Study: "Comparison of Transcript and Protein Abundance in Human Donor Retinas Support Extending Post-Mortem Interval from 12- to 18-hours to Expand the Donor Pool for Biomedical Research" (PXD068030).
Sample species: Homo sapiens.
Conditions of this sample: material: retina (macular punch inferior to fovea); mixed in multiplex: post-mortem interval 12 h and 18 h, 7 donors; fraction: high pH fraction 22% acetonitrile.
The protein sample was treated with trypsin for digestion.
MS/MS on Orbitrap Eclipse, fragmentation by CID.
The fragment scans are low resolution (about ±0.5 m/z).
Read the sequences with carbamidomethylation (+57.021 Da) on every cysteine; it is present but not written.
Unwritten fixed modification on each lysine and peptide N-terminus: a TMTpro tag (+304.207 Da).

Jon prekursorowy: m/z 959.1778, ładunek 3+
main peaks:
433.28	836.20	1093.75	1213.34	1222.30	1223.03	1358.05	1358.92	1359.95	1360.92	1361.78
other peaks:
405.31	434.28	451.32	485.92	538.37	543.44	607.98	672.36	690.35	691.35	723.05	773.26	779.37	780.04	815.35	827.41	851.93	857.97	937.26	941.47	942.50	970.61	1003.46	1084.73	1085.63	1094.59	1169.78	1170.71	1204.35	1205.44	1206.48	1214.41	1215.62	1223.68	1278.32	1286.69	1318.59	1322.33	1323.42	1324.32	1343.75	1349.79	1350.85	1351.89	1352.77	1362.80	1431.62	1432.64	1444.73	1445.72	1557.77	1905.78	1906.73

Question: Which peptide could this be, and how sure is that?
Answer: QPCPSESDIITEEDKSK
Reliability: 99%

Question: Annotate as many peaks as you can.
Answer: 451.32 y1, 538.37 y2, 970.61 y3, 485.92 y3++, 1085.63 y4, 543.44 y4++, 607.98 y5++, 1343.75 y6, 1444.73 y7, 723.05 y7++, 1557.77 y8, 779.37 y8++, 836.20 y9++, 1093.75 y14++, 1222.30 y16++, 690.35 b3, 1003.46 b6, 1205.44 b8, 1318.59 b9, 1431.62 b10, 1905.78 b14, 1169.78 b15++, 433.28 b1 or y1-H2O, 1213.34 b16++ or y16-H2O++, 691.35 b3 13C, 1206.48 b8 13C, 1432.64 b10 13C, 1445.72 y7 13C, 1906.73 b14 13C